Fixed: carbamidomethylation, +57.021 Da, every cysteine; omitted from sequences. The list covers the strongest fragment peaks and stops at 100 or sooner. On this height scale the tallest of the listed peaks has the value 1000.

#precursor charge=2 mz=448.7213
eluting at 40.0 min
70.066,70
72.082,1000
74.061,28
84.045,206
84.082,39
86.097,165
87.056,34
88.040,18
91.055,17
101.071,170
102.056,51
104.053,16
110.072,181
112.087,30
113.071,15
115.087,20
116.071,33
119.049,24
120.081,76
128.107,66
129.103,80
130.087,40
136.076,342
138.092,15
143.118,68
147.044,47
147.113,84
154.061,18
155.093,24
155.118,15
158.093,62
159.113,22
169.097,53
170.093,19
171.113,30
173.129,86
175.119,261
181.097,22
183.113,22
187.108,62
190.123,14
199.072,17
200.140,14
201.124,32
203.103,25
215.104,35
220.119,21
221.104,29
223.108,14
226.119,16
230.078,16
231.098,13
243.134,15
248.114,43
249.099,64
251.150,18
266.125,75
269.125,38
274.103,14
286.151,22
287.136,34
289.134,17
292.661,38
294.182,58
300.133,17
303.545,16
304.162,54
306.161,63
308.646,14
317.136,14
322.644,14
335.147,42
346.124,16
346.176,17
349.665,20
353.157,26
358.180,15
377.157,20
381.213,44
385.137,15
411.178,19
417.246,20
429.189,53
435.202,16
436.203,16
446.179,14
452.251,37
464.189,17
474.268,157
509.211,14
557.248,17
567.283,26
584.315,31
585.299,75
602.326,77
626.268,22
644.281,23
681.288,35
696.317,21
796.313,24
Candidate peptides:
1. VTEDASFK	99%
Modifications: none
Calculated monoisotopic mass: 895.4287 Da
Mass error: -0.7 ppm
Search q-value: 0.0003
Taxon: Staphylococcus aureus
Assignments:
- immonium V, 72.082
- immonium E-H2O, 84.045
- a2, 173.129
- y1, 147.113
- y1-H2O, 129.103
- immonium F, 120.081
- y2, 294.182
- immonium E, 102.056
- y3, 381.213
- y1-NH3, 130.087
- immonium K-NH3, 84.082
- y4, 452.251
- b2, 201.124
- immonium T, 74.061
- y5, 567.283
- b2-H2O, 183.113
- y6, 696.317
- immonium D, 88.040
- internal TED, 346.124
- internal DAS, 274.103

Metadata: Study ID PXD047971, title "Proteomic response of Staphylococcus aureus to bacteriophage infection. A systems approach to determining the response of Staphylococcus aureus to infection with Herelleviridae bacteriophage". Biological source: Staphylococcus aureus. Sample conditions: strain: SA191REV (sequence type 239); material: cells; medium: LB. For digestion, trypsin was used. Recorded on Q Exactive HF.